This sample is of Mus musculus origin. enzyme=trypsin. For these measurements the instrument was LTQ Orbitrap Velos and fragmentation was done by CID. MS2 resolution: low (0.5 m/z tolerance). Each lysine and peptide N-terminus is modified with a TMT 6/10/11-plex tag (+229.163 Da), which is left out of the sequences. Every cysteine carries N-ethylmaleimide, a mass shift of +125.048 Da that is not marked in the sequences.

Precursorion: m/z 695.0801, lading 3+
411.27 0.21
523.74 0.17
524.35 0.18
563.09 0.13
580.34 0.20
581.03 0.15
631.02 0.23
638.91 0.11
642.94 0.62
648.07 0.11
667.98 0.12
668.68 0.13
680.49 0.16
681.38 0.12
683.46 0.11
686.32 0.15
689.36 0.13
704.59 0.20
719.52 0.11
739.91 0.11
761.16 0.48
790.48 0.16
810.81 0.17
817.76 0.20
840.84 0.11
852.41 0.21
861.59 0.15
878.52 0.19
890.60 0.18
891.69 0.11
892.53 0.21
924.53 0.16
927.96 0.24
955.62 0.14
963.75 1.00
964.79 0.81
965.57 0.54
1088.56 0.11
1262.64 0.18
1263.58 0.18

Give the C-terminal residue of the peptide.
R = arginine.

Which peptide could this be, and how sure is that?
1. AYKPGALTFLLSMGR (99%)

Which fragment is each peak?
563.09 = y5; 924.53 = y8 +TFL; 1262.64 = y12; 810.81 = y13++ +K; 411.27 = b3++ +AYK; 523.74 = b6++ +PGA; 580.34 = b7++ +L; 631.02 = b8++ +T; 704.59 = b9++ +F; 761.16 = b10++ +L; 817.76 = b11++ +L; 890.60 = a4; 689.36 = p-H2O+++; 1263.58 = y12 13C

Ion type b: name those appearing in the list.
b3, b6, b7, b8, b9, b10 and b11.

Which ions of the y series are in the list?
y5, y8, y12 and y13.

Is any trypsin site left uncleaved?
No site was missed.

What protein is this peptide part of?
Ferroptosis suppressor protein 1 (Aifm2, Q8BUE4), residues 320 to 334.